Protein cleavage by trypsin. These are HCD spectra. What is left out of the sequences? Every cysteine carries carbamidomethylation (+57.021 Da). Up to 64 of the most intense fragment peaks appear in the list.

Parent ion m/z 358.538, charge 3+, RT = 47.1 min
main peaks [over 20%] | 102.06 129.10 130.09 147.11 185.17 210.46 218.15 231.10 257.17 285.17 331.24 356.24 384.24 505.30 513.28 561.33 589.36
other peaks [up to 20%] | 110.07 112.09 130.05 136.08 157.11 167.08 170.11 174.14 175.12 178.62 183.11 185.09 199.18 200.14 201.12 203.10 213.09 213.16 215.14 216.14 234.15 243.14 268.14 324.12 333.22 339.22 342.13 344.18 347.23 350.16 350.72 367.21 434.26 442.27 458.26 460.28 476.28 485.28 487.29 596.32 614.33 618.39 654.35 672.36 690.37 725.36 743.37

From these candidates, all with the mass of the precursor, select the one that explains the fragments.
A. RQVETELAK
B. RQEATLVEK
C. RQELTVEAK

A, sequence RQVETELAK. Matched b and y ions per candidate: 11 for A, 3 for B and 3 for C.

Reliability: 99%
Peak identities: {"y_1 +K": 147.11, "y_2 +A": 218.15, "y_3 +L": 331.24, "y_4 +E": 460.28, "y_5 +T": 561.33, "y_6 +E": 690.37, "b_2 +RQ": 285.17, "b_3 +V": 384.24, "b_4 +E": 513.28, "b_5 +T": 614.33, "b_6 +E": 743.37, "y_1-H2O": 129.10, "y_1-NH3": 130.09, "y_2-H2O": 200.14, "y_2-NH3": 201.12, "y_4-H2O": 442.27, "y_6-H2O": 672.36, "b_2-NH3": 268.14, "b_3-NH3": 367.21, "b_5-H2O": 596.32, "b_6-H2O": 725.36, "a_2": 257.17, "a_3": 356.24, "a_4": 485.28, "int(ET-CO)": 203.10, "int(ET-H2O)": 213.09, "int(EL-CO)": 215.14, "int(ET)": 231.10, "int(EL)": 243.14, "int(TEL)": 344.18, "imm E": 102.06, "imm R-NH3": 112.09}